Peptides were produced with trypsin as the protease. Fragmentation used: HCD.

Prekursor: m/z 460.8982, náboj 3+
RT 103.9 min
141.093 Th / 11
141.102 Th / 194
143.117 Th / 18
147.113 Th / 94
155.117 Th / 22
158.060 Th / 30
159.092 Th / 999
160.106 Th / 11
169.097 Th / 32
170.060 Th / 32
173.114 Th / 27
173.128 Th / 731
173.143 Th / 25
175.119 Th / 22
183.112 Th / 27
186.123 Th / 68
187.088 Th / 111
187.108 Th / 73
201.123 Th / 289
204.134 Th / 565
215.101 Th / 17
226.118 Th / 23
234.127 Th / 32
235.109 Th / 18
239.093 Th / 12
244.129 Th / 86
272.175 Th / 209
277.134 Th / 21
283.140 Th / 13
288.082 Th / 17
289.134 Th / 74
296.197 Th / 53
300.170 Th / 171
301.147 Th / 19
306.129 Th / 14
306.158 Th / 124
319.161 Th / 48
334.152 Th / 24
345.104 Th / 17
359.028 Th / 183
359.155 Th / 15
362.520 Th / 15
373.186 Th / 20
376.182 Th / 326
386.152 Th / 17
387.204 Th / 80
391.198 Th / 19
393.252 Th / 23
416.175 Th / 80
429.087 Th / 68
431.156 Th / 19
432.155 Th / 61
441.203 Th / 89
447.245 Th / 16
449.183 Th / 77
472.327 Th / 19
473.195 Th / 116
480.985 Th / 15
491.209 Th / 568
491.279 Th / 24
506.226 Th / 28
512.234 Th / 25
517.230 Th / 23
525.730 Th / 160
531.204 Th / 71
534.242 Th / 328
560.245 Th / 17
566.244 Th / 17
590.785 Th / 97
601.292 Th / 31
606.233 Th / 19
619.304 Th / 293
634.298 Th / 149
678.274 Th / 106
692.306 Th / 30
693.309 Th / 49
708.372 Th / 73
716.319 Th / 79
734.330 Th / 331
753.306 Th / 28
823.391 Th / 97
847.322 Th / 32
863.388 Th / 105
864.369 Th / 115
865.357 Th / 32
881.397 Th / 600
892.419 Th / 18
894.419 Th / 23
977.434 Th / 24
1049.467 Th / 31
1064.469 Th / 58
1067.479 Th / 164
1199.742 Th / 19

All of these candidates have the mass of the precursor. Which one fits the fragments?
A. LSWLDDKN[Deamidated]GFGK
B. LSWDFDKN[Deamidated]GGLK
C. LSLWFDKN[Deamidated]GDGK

C
In terms of matched b and y ions, the counts are 8 for A, 7 for B and 14 for C.

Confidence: 99%
Explained peaks:
| m/z | ion |
|---|---|
| 147.113 | y1 |
| 204.134 | y2 |
| 319.161 | y3 |
| 376.182 | y4 |
| 491.209 | y5 |
| 619.304 | y6 |
| 734.330 | y7 |
| 881.397 | y8 |
| 441.203 | y8²⁺ |
| 1067.479 | y9 |
| 534.242 | y9²⁺ |
| 590.785 | y10²⁺ |
| 634.298 | y11²⁺ |
| 201.123 | b2 |
| 186.123 | y2-H2O |
| 187.108 | y2-NH3 |
| 301.147 | y3-H2O |
| 359.155 | y4-NH3 |
| 473.195 | y5-H2O |
| 601.292 | y6-H2O |
| 716.319 | y7-H2O |
| 863.388 | y8-H2O |
| 864.369 | y8-NH3 |
| 1049.467 | y9-H2O |
| 525.730 | y9-NH3²⁺ |
| 183.112 | b2-H2O |
| 296.197 | b3-H2O |
| 173.128 | a2 |
| 244.129 | int. DK |
| 272.175 | int. LW-CO |
| 288.082 | int. N[Deamidated]GD |
| 300.170 | int. LW |
| 306.158 | int. WF-CO |
| 334.152 | int. WF |
| 345.104 | int. N[Deamidated]GDG |
| 387.204 | int. SLW |
| 391.198 | int. FDK |
| 416.175 | int. DKN[Deamidated]G |
| 449.183 | int. WFD |
| 506.226 | int. FDKN[Deamidated] |
| 159.092 | imm. W |